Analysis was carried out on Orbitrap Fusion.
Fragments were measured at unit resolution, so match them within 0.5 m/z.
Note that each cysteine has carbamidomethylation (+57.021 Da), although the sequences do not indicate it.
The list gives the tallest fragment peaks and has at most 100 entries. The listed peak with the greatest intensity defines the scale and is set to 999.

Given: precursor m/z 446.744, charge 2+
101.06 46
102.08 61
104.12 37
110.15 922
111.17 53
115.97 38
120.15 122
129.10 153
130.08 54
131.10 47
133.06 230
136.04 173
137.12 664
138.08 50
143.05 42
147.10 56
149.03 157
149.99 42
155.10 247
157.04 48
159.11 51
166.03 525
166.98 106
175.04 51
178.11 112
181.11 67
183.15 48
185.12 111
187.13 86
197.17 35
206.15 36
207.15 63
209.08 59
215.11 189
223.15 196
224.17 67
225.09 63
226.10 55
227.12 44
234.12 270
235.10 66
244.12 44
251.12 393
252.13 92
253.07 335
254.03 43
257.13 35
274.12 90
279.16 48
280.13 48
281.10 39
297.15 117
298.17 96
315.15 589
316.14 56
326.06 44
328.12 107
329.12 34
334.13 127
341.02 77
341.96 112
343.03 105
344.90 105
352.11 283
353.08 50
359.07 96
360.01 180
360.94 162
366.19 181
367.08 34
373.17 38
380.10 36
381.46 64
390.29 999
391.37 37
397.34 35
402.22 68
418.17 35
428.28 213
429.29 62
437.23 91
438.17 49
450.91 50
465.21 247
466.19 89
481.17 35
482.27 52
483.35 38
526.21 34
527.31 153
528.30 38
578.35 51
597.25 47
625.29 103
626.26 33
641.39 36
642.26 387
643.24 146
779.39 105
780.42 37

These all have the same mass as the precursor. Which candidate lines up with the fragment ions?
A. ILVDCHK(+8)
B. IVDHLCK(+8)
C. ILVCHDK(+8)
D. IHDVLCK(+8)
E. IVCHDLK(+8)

D, i.e. IHDVLCK(+8).

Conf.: 0.99
Assignments: 110.15 (imm H), 137.12 (y1-H2O), 155.10 (y1), 223.15 (a2), 251.12 (b2), 297.15 (y2-H2O), 315.15 (y2), 366.19 (b3), 367.08 (b3+i), 390.29 (y6^2), 428.28 (y3), 429.29 (y3+i), 465.21 (b4), 466.19 (b4+i), 527.31 (y4), 528.30 (y4+i), 578.35 (b5), 625.29 (y5-NH3), 626.26 (y5-NH3+i), 642.26 (y5), 643.24 (y5+i), 779.39 (y6), 780.42 (y6+i)